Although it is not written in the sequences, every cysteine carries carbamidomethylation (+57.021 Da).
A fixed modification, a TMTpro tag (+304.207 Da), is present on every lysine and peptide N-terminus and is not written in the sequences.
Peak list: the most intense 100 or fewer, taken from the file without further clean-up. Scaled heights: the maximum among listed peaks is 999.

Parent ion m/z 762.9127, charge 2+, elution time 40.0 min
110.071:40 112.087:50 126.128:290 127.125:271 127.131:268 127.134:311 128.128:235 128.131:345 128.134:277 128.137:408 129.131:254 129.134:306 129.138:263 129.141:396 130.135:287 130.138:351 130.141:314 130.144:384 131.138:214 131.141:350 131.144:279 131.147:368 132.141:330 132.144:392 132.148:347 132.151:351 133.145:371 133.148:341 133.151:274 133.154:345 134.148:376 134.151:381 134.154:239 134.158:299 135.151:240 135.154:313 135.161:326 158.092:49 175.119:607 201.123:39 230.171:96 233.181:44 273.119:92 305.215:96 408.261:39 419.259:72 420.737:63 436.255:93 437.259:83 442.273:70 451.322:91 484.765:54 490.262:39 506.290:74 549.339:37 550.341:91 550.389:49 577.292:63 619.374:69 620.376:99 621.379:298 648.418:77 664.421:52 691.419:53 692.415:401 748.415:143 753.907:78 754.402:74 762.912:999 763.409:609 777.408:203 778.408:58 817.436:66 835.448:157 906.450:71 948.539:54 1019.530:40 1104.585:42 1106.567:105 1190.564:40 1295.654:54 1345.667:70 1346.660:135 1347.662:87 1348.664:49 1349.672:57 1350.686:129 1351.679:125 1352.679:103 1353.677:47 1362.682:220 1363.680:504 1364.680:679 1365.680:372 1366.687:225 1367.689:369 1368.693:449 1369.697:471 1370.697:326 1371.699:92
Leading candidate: NSLESISSIDR (firm, 99%)
Elemental formula: C57[13C]7H110N16[15N]2O24 | Calculated monoisotopic mass: 1523.8116 Da | Mass error: -0.5 ppm | Intensity explained: 70% | Protein's organism: Homo sapiens | Measured neutral mass: 1523.811 Da
Peak labels:
precursor++ 762.912
precursor++ iso1 763.409
y1+ 175.119
tag reporter 128.137
tag reporter 129.141
tag reporter 132.144
tag reporter 130.144
tag reporter 134.151
tag reporter 134.148
tag reporter 133.145
tag reporter 131.147
tag reporter 132.151
tag reporter 130.138
tag reporter 131.141
tag reporter 132.148
tag reporter 128.131
tag reporter 133.154
tag reporter 133.148
tag reporter 132.141
tag reporter 135.161
tag reporter 130.141
tag reporter 135.154
tag reporter 127.134
tag reporter 129.134
tag reporter 134.158
tag reporter 126.128
tag reporter 130.135
tag reporter 131.144
tag reporter 128.134
tag reporter 133.151
tag reporter 127.125
tag reporter 127.131
tag reporter 129.138
tag reporter 129.131
tag reporter 135.151
tag reporter 134.154
tag reporter 128.128
tag reporter 131.138
y7+ 777.408
b5+ 835.448
b4+ 748.415
y10+ 1106.567
tag ion 305.215
y2-NH3+ 273.119
precursor-H2O++ 753.907
b2+ 506.290
b1+ 419.259
y8+ 906.450
b3+ 619.374
b5-H2O+ 817.436
y5+ 577.292
y7+ iso1 778.408
b6+ 948.539
Imm-R-NH3 112.087
y1-NH3+ 158.092
b8-H2O+ 1104.585
y9+ 1019.530
y4+ 490.262

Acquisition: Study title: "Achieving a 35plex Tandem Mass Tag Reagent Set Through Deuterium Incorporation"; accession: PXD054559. Origin (species): Homo sapiens. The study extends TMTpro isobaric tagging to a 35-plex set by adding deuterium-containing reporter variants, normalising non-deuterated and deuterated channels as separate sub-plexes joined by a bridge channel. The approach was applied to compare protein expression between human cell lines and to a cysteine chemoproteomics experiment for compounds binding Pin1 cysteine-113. Conditions of this sample: material: cells. The protein sample was treated with trypsin for digestion. Fragmented using HCD.